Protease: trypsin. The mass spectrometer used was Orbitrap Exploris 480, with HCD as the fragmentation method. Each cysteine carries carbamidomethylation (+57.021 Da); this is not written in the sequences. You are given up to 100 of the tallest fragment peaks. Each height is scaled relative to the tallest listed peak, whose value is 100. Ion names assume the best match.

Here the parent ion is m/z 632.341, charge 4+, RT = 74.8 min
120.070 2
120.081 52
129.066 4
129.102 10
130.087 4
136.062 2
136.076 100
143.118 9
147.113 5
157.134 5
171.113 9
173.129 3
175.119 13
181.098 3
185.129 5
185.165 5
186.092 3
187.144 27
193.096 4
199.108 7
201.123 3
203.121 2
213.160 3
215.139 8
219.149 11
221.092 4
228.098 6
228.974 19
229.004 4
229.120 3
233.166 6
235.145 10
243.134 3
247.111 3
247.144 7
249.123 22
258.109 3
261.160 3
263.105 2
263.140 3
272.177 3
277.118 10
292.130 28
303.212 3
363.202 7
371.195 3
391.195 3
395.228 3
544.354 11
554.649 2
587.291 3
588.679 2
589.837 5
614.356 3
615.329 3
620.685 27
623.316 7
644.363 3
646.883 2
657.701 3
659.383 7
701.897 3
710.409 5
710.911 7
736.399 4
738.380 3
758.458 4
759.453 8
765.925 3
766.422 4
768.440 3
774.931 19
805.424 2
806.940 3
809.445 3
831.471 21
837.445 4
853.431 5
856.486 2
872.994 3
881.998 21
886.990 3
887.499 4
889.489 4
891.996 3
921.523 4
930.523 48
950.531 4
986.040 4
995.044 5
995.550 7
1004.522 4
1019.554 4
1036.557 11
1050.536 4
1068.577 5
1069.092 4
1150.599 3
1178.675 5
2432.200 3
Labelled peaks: y1 175.12, y2 303.21, y4 544.35, y5 659.38, y6 758.46, y7 889.49, y8 1036.56, y9 1178.68, y9^2 589.84, y11^2 710.41, y12^2 774.93, y13^2 831.47, y13^3 554.65, y14^2 882.00, y15^2 930.52, y15^3 620.69, y16^2 995.04, y17^2 1068.58, b2 129.07, b3 292.13, b4 391.20, y11-17^2 701.90, y12-18^2 765.93, y12-17^2 766.42, y14-18^2 872.99, y15-18^2 921.52, y16-18^2 986.04, a4 363.20, internal PT-28 171.11, internal PT-18 181.10, internal TL-28 187.14, internal GY-28 193.10, internal PT 199.11, internal TL 215.14, internal VF-28 219.15, internal GY 221.09, internal YV-28 235.15, internal LE 243.13, internal VF 247.14, internal FE-28 249.12, internal EQ 258.11, internal YV 263.14, internal FE 277.12, internal LEQ 371.20, Imm-F 120.08, Imm-Y 136.08, y11^2 M+1 710.91, y16^2 M+1 995.55
Rank 1: AGYVFEPTLEQIK[Methyl]FMVDQLKR (0.90)
Molecular formula: C117H184N28O32S | Calculated mass: 2525.3352 Da | Explained intensity: 73% | Bonds covered: 17 of 20 | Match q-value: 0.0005 | Residues the ladder does not order: A1-G2, Q11-I12, Q18-L19